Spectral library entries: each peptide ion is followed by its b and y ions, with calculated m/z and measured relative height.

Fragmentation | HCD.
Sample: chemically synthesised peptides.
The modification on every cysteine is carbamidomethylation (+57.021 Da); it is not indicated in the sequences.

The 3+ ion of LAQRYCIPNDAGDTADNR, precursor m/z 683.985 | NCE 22
(185.1284 4)(b2+) (289.1619 9)(y2+) (396.6947 16)(b6++) (404.1888 5)(y3+) (453.2367 14)(b7++) (475.2259 10)(y4+) (558.7845 3)(b9++) (573.2445 100)(y11++) (576.2736 13)(y5+) (616.2980 20)(b10++)
(629.7866 8)(y12++) (651.8166 25)(b11++) (680.3273 8)(b12++) (691.3005 12)(y6+) (748.3220 42)(y7+) (788.3646 4)(b14++) (792.3821 17)(b6+) (819.3591 16)(y8+) (905.4662 77)(b7+) (933.4134 9)(y16++)
(934.3861 9)(y9+) (1048.4290 7)(y10+) (1145.4818 28)(y11+)

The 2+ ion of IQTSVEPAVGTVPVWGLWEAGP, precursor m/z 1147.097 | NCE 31
(116.0706 67)(y1+) (173.0921 100)(y2+) (242.1499 89)(b2+) (343.1976 45)(b3+) (373.1718 26)(y4+) (430.2296 15)(b4+) (529.2980 36)(b5+) (559.2511 41)(y5+) (658.3406 58)(b6+) (729.3566 8)(y7+)
(826.4305 26)(b8+) (915.4359 41)(y8+) (925.4989 68)(b9+) (982.5204 16)(b10+) (1111.5571 96)(y10+) (1182.6365 44)(b12+) (1378.7577 9)(b14+) (1564.8369 6)(b15+) (1635.8529 12)(y16+)

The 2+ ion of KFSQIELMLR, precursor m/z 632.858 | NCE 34
(175.1190 38)(y1+) (276.1707 28)(b2+) (288.2030 9)(y2+) (363.2027 6)(b3+) (367.1976 1)(b6++) (419.2435 12)(y3+) (451.7600 1)(y7++) (491.2613 2)(b4+) (532.3276 24)(y4+) (604.3453 4)(b5+)
(661.3702 39)(y5+) (733.3879 3)(b6+) (774.4542 34)(y6+) (846.4720 3)(b7+) (902.5128 18)(y7+) (977.5125 2)(b8+) (989.5448 100)(y8+) (1090.5966 1)(b9+) (1136.6133 55)(y9+)

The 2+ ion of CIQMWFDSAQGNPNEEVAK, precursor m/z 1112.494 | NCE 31
(147.1128 4)(y1+) (218.1499 14)(y2+) (274.1220 35)(b2+) (317.2183 10)(y3+) (402.1806 100)(b3+) (446.2609 8)(y4+) (533.2211 29)(b4+) (575.3035 7)(y5+) (689.3464 2)(y6+) (719.3004 14)(b5+)
(786.3992 71)(y7+) (866.3688 8)(b6+) (900.4421 10)(y8+) (957.4636 41)(y9+) (981.3958 4)(b7+) (1085.5222 17)(y10+) (1139.4648 2)(b9+) (1156.5593 15)(y11+) (1243.5913 25)(y12+) (1358.6183 26)(y13+)
(1505.6866 32)(y14+) (1691.7660 11)(y15+) (1822.8065 3)(y16+)

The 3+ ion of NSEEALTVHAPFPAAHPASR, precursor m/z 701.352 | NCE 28
(175.1190 26)(y1+) (202.0822 57)(b2+) (284.1535 14)(y5++) (331.1248 24)(b3+) (403.7170 100)(y8++) (430.2408 74)(y4+) (460.1674 15)(b4+) (525.7776 37)(y10++) (531.2045 23)(b5+) (561.2961 31)(y11++)
(567.2997 21)(y5+) (629.8256 54)(y12++) (638.3369 14)(y6+) (644.2886 28)(b6+) (679.3598 18)(y13++) (729.8837 52)(y14++) (786.4257 51)(y15++) (806.4268 60)(y8+) (821.9443 71)(y16++) (886.4656 63)(y17++)
(950.9869 67)(y18++) (1050.5480 73)(y10+) (1121.5851 23)(y11+)

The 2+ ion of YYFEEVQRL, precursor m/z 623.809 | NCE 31
(132.1019 4)(y1+) (327.1339 20)(b2+) (416.2616 8)(y3+) (515.3300 10)(y4+) (644.3726 26)(y5+) (773.4152 42)(y6+) (920.4836 100)(y7+) (1083.5470 13)(y8+)

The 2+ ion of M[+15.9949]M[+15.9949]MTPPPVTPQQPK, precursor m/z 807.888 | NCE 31
(147.1128 1)(y1+) (244.1656 8)(y2+) (295.0781 35)(b2+) (372.2242 2)(y3+) (426.1186 19)(b3+) (447.7558 1)(y8++) (496.2822 7)(y9++) (527.1663 20)(b4+) (544.8086 13)(y10++) (597.3355 26)(y5+)
(698.3832 7)(y6+) (894.5043 12)(y8+) (991.5571 23)(y9+) (1088.6099 100)(y10+) (1189.6576 10)(y11+) (1320.6980 5)(y12+)

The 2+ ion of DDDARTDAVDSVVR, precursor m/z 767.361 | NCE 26
(175.1190 10)(y1+) (274.1874 2)(y2+) (346.0881 3)(b3+) (417.1252 2)(b4+) (460.2878 32)(y4+) (559.3016 1)(y10++) (573.2263 2)(b5+) (575.3148 3)(y5+) (594.8202 100)(y11++) (652.3337 46)(y12++)
(709.8472 33)(y13++) (745.4203 13)(y7+) (789.3010 12)(b7+) (860.4472 3)(y8+) (959.4065 2)(b9+) (961.4949 6)(y9+) (1074.4335 26)(b10+) (1260.5338 3)(b12+) (1359.6023 4)(b13+)

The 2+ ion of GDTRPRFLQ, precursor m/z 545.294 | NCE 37
(147.0764 22)(y1+) (173.0557 2)(b2+) (260.1605 3)(y2+) (274.1034 1)(b3+) (330.6950 1)(y5++) (342.1828 5)(b6++) (408.7456 1)(y6++) (415.7170 2)(b7++) (430.2045 3)(b4+) (459.2694 100)(y7++)
(472.2591 2)(b8++) (563.3300 1)(y4+) (660.3828 29)(y5+) (943.5108 1)(b8+)

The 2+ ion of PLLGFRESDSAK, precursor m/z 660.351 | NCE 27
(147.1128 57)(y1+) (211.1441 67)(b2+) (218.1499 21)(y2+) (305.1819 94)(y3+) (324.2282 19)(b3+) (381.2496 3)(b4+) (420.2089 5)(y4+) (498.7409 3)(y9++) (507.2409 10)(y5+) (508.2640 8)(b9++)
(551.7800 13)(b10++) (555.2829 57)(y10++) (587.2986 9)(b11++) (611.8250 34)(y11++) (636.2835 5)(y6+) (684.4191 6)(b6+) (792.3846 7)(y7+) (813.4617 12)(b7+) (900.4938 3)(b8+) (939.4531 9)(y8+)
(996.4745 49)(y9+) (1015.5208 100)(b9+) (1102.5527 25)(b10+) (1109.5586 62)(y10+) (1173.5898 64)(b11+) (1222.6426 11)(y11+)

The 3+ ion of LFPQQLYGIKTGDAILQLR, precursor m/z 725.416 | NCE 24
(175.1190 1)(y1+) (261.1598 23)(b2+) (529.3456 4)(y4+) (557.8326 4)(y10++) (642.4297 2)(y5+) (642.8853 4)(y12++) (713.4669 2)(y6+) (724.4170 9)(y13++) (731.3904 2)(b13++) (780.9590 4)(y14++)
(844.9883 12)(y15++) (885.5153 3)(y8+) (890.4771 9)(b7+) (909.0176 6)(y16++) (957.5440 100)(y17++) (986.5629 5)(y9+)